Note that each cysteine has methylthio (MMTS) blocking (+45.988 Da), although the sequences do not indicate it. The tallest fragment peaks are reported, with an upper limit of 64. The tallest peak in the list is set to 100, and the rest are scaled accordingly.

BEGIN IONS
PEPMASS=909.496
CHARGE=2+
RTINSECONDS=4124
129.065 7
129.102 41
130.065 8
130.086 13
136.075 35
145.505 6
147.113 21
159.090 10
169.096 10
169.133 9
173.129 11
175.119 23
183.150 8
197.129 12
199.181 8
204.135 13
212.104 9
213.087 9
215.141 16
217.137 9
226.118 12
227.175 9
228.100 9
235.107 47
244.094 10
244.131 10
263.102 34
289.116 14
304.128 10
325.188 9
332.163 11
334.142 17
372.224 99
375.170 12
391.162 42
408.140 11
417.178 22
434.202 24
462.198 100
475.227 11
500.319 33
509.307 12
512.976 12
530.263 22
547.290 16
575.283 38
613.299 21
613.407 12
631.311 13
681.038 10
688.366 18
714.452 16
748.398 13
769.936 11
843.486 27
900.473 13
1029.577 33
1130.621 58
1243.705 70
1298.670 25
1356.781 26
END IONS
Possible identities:
- DFAGAILTWETLKPAGK - very strong
Bonds covered: 14 of 16 | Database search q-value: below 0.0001 | Source protein: alpha-glucosidase (LOC103507138, A0A3Q0IT25) | Organism: Diaphorina citri | Neutral mass: 1816.977 Da | Stretches of unproven order: D1-F2, P14-A15
Peak assignments: 147.113 y1; 204.135 y2; 372.224 y4; 500.319 y5; 613.407 y6; 714.452 y7; 843.486 y8; 1029.577 y9; 1130.621 y10; 1243.705 y11; 1356.781 y12; 263.102 b2; 334.142 b3; 391.162 b4; 462.198 b5; 575.283 b6; 688.366 b7; 129.102 y1-H2O; 130.086 y1-NH3; 769.936 y15-NH3++; 235.107 a2; 434.202 a5; 547.290 a6; 129.065 internal AG; 169.096 internal PA; 197.129 internal LT-H2O; 199.181 internal IL-CO; 215.141 internal LT; 226.118 internal PAG; 227.175 internal IL; 417.178 internal TWE; 530.263 internal LTWE; 159.090 immonium W

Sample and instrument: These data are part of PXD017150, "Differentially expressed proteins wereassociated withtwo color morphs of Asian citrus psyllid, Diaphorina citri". Organism: Diaphorina citri. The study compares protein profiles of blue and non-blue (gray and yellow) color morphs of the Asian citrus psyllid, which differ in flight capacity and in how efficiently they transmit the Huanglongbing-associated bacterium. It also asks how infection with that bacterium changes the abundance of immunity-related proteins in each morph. Proteins were cut into peptides with trypsin. MS/MS acquired on Q Exactive.